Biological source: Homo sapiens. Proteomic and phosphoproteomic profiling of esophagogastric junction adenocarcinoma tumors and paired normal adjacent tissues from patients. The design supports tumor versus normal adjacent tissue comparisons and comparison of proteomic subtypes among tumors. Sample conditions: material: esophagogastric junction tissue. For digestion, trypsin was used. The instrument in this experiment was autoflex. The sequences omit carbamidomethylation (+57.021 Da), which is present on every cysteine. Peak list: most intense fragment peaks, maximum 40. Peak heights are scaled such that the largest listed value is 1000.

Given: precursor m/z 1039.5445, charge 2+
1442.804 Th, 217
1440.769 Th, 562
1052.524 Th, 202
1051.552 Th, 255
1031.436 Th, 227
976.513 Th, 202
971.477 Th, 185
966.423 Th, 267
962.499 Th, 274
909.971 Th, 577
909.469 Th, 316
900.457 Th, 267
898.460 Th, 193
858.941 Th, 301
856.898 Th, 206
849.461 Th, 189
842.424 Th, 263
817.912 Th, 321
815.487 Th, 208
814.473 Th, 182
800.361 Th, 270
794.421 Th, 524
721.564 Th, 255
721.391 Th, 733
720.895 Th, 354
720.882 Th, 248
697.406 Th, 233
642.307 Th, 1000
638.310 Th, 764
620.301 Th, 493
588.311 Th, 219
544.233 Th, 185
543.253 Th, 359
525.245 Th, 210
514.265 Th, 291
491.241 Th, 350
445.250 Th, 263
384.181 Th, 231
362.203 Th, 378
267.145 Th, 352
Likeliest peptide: FITEFPLFLQTVVHCAR, 90%
Calculated monoisotopic mass: 2077.0819 Da
Explained intensity: 50%
Protein's organism: Homo sapiens
Measured neutral mass: 2077.074 Da
Residues the ladder does not order: F1-I2, P6-Q10, T11-V12, H14-R17
Interpreted peaks: 543.253 y4, 642.307 y5, 842.424 y7, 1440.769 y12, 720.895 y12²⁺, 794.421 y13²⁺, 858.941 y14²⁺, 909.469 y15²⁺, 362.203 b3, 491.241 b4, 638.310 b5, 900.457 y15-H2O²⁺, 620.301 b5-H2O, 909.971 y15²⁺+i